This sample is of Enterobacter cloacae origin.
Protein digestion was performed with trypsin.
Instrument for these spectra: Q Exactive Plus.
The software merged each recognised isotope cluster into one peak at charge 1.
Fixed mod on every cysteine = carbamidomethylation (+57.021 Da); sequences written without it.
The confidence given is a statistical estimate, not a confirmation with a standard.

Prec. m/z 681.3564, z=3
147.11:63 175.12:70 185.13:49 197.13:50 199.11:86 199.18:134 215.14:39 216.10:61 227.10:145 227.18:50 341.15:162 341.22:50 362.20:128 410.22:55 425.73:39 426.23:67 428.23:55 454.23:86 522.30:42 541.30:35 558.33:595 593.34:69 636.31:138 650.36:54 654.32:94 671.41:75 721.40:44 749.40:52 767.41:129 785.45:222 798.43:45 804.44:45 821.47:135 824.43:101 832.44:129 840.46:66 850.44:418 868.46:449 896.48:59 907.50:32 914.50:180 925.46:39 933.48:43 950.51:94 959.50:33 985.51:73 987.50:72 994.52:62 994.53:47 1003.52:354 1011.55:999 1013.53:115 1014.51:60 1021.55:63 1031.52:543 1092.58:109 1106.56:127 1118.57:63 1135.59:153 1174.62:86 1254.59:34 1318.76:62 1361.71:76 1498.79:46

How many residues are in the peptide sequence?
Number of residues: 18.

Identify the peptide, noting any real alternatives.
1. EAARPEITYPENLPVSQK (prob. 99%)

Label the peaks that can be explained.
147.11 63 y1
175.12 70 ?
185.13 49 ?
197.13 50 int. PV
199.11 86 int. PE-CO
199.18 134 ?
215.14 39 int. IT
216.10 61 int. SQ
227.10 145 int. PE
227.18 50 ?
341.15 162 int. PEN
341.22 50 ?
362.20 128 y3
410.22 55 b4-H2O
425.73 39 b8-H2O++
426.23 67 ?
428.23 55 b4
454.23 86 int. PENL
522.30 42 ?
541.30 35 y5-NH3
558.33 595 y5
593.34 69 ?
636.31 138 b6-H2O
650.36 54 int. PENLPV
654.32 94 b6
671.41 75 y6
721.40 44 ?
749.40 52 b7-H2O
767.41 129 b7
785.45 222 y7
798.43 45 ?
804.44 45 ?
821.47 135 ?
824.43 101 ?
832.44 129 ?
840.46 66 a8
850.44 418 b8-H2O
868.46 449 b8
896.48 59 ?
907.50 32 ?
914.50 180 y8
925.46 39 ?
933.48 43 ?
950.51 94 ?
959.50 33 ?
985.51 73 ?
987.50 72 ?
994.52 62 y9-NH3
994.53 47 ?
1003.52 354 a9
1011.55 999 y9
1013.53 115 ?
1014.51 60 ?
1021.55 63 ?
1031.52 543 b9
1092.58 109 ?
1106.56 127 ?
1118.57 63 ?
1135.59 153 ?
1174.62 86 y10
1254.59 34 ?
1318.76 62 ?
1361.71 76 ?
1498.79 46 ?

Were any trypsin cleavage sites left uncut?
Missed cleavages: none.

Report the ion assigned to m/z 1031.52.
The ion at m/z 1031.52 is b9, corresponding to the first 9 residues (EAARPEITY), charge 1+.

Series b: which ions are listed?
b4, b6, b7, b8 and b9.